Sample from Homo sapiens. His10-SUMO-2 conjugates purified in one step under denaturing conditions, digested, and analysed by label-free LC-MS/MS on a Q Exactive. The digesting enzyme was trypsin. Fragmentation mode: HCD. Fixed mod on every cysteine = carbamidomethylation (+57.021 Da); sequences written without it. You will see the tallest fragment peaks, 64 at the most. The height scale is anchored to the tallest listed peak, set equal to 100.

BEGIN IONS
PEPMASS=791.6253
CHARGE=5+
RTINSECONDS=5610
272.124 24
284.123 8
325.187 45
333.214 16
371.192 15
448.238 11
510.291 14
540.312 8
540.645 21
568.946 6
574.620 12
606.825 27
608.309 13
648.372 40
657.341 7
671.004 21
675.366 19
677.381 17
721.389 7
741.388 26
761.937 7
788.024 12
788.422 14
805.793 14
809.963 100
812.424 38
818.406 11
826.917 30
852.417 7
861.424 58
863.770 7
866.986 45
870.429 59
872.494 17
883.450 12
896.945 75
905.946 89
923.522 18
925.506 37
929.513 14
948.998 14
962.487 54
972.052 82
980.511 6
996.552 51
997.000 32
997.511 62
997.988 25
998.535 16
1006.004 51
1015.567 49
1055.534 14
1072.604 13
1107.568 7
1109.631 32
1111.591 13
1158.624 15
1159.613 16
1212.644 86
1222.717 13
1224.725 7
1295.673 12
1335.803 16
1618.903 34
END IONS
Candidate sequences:
  EVFNRLLGTQHGEGNSALSPLNPGELLIALHNIDSVK selected as M+1 (90%)
Mods: none | Molecular formula: C174H282N50O55 | Explained intensity: 75% | Protein: Symplekin (SYMPK, Q92797) | Residues: 920-956 | Species: Homo sapiens | Observed mass: 3953.090 Da (M+1 peak)
Peaks accounted for:
* 809.96 = y15++
* 905.95 = b17++
* 972.05 = y18++
* 896.95 = b17-H2O++
* 870.43 = b16++
* 861.42 = b16-H2O++
* 962.49 = b18++
* 996.55 = y9
* 1006.00 = b19++
* 1015.57 = y19++
* 325.19 = int(PLN)
* 866.99 = y16++
* 648.37 = y18+++
* 812.42 = y7
* 925.51 = y8
* 1618.90 = y15
* 1109.63 = y10
* 997.00 = b19-H2O++
* 826.92 = b15++
* 741.39 = b13++
* 671.00 = b19+++
* 540.65 = y15+++ iso1
* 675.37 = y6
* 923.52 = y17++
* 872.49 = b7
* 677.38 = y19+++
* 333.21 = y3
* 1335.80 = y12
* 1158.62 = b10
* 929.51 = b8
* 510.29 = int(PGELL)
* 805.79 = y23+++
* 1222.72 = y11
* 788.02 = p-NH3^5
* 1295.67 = b11
* 448.24 = y4
* 818.41 = b15-NH3++
* 284.12 = int(PGE)
* 540.31 = y15+++